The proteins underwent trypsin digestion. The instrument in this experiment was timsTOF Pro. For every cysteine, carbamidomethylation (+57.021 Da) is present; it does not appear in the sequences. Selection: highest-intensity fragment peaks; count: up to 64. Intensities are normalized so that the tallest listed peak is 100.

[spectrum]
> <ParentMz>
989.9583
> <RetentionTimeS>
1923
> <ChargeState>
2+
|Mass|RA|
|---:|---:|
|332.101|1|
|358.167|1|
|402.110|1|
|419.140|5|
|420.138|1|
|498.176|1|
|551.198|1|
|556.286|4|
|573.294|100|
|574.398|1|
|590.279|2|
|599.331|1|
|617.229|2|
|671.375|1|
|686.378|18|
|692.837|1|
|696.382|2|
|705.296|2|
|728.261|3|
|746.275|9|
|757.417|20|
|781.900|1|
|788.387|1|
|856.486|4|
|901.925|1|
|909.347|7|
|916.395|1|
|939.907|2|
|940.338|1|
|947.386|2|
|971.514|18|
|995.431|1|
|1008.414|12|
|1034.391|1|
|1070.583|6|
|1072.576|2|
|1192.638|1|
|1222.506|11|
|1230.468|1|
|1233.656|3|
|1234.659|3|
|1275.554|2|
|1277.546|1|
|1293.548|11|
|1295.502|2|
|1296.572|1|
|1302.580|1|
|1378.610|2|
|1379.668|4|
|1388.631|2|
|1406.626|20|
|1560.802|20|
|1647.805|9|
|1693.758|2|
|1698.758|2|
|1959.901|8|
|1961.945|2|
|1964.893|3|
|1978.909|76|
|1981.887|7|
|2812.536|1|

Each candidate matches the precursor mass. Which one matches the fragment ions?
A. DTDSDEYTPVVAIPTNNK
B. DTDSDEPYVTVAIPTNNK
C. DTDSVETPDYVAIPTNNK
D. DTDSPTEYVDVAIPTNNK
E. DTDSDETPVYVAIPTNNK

D = DTDSPTEYVDVAIPTNNK. Matching the b and y ions to the spectrum gives 10 for A, 10 for B, 10 for C, 17 for D and 10 for E.

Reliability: firm, 99%
Peak identities:
y5+	573.294
parent+	1978.909
b13+	1406.626
y7+	757.417
y14+	1560.802
y9+	971.514
y6+	686.378
b9+	1008.414
b12+	1293.548
b11+	1222.506
b7+	746.275
y15+	1647.805
b8+	909.347
y10+	1070.583
b4+	419.140
y8+	856.486
y11+ 13C	1234.659
b7-H2O+	728.261
y11+	1233.656
b12-H2O+	1275.554
b13-H2O+	1388.631
b6+	617.229
internal PTEYV	590.279
b5-H2O+	498.176
y3-NH3+	358.167